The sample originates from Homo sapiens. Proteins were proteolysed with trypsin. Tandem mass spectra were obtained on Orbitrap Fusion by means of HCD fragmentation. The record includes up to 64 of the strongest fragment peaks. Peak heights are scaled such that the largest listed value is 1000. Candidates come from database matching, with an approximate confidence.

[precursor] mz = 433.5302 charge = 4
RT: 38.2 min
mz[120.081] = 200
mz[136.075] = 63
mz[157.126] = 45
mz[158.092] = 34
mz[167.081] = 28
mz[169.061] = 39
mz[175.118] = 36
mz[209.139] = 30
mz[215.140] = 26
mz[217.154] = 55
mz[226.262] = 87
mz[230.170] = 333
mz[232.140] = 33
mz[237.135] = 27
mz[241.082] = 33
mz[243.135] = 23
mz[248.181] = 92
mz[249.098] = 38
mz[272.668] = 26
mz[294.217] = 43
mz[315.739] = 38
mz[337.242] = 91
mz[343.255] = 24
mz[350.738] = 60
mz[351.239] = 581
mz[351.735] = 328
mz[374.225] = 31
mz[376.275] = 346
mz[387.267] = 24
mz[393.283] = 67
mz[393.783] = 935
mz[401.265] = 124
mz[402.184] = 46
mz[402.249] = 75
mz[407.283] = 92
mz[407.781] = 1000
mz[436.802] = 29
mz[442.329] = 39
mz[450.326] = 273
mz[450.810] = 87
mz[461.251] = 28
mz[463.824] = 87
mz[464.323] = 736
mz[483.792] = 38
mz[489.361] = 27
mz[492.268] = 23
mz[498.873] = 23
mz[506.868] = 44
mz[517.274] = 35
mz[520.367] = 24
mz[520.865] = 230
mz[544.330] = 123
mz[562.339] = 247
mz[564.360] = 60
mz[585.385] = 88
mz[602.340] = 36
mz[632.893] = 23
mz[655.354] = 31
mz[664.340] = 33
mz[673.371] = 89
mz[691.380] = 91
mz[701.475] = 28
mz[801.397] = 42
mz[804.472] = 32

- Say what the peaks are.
  - 215.140: internal-LE-CO
- 217.154: y2++
- 230.170: whole tag
- 243.135: internal-LE
- 272.668: y3-H2O++
- 294.217: b1++
- 351.239: b2++
- 376.275: y1
- 407.781: b3++
- 464.323: b4++
- 520.865: b5++
- 544.330: y3-H2O
- 562.339: y3
- 585.385: b6++
- 673.371: y4-H2O
- 691.380: y4
- 701.475: b2
- 804.472: y5

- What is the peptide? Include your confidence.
  [TMT6plex]-K[TMT6plex]NIILEEGK[TMT6plex]
Confidence in the match: 99%
Runners-up: nothing close

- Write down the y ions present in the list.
  y1, y2, y3, y4 and y5.

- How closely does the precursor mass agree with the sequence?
  Error +0.4 ppm vs. calculated m/z 433.5300.